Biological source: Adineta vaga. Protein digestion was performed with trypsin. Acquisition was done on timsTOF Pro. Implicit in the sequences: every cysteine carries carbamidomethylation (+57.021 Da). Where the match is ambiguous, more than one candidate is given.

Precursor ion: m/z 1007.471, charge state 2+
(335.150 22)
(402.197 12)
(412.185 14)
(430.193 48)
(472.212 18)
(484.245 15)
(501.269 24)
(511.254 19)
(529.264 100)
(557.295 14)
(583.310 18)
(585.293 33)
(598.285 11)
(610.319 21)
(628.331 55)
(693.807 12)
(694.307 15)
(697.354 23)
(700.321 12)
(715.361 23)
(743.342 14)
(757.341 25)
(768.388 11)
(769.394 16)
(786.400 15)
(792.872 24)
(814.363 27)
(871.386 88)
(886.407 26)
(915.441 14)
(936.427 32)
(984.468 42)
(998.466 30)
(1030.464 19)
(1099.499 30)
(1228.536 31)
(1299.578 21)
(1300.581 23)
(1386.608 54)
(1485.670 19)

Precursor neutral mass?
M = (m/z − 1.00728) × 2 = 2012.927 Da.

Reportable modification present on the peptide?
No, none to report.

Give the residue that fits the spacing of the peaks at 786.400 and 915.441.
That is a gap of 129.041, so it matches glutamate (E) (residue mass 129.043).

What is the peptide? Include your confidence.
AATGEVVSAEDLGGGDLHCR
Assignment confidence: 99%
Runners-up: none

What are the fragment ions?
y_2 335.150, a_5 402.197, b_5-H2O 412.185, b_5 430.193, y_3 472.212, a_6 501.269, b_6-H2O 511.254, b_6 529.264, y_4 585.293, b_7-H2O 610.319, b_7 628.331, y_13(2+) 693.807, y_13(2+) 13C 694.307, b_8-H2O 697.354, y_5 700.321, b_8 715.361, y_14(2+) 743.342, y_6 757.341, b_9-H2O 768.388, b_9 786.400, y_15(2+) 792.872, y_7 814.363, y_8 871.386, b_10 915.441, y_18(2+) 936.427, y_9 984.468, parent-H2O(2+) 998.466, b_11 1030.464, y_10 1099.499, y_11 1228.536, y_12 1299.578, y_12 13C 1300.581, y_13 1386.608, y_14 1485.670